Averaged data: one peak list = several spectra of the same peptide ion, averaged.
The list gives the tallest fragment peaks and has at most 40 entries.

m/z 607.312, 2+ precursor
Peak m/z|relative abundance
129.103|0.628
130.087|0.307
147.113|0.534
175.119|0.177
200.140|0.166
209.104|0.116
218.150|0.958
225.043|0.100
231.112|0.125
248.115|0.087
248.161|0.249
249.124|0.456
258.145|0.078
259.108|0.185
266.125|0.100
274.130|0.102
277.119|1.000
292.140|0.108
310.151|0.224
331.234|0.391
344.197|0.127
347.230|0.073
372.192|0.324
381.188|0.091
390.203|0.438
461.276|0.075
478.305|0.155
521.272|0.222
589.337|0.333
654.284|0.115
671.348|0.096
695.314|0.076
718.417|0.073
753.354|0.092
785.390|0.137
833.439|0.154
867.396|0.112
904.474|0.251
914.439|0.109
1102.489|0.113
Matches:
1. ATHADSAVNVTK (high)
Mods: none
Molecular formula: C50H84N16O19
Calculated mass: 1212.6099 Da
Explained intensity: 40%
From protein: Uncharacterized protein YghW (yghW, P64574)
Residues: 15-26
Species: Escherichia coli
Residues the ladder does not order: A1-T2, S6-A7
Peak assignments: [(129.103, "y1-18"), (147.113, "y1"), (372.192, "SAVN internal"), (130.087, "y1-17"), (904.474, "y9"), (248.161, "y2"), (310.151, "b3"), (521.272, "y10(2+)"), (833.439, "y8"), (654.284, "b7"), (867.396, "b9"), (292.140, "b3-18"), (753.354, "b8"), (381.188, "b4"), (258.145, "SAV internal"), (461.276, "y4"), (718.417, "y7"), (347.230, "y3")]

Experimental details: The sample under study is from Escherichia coli. Fragmentation | HCD.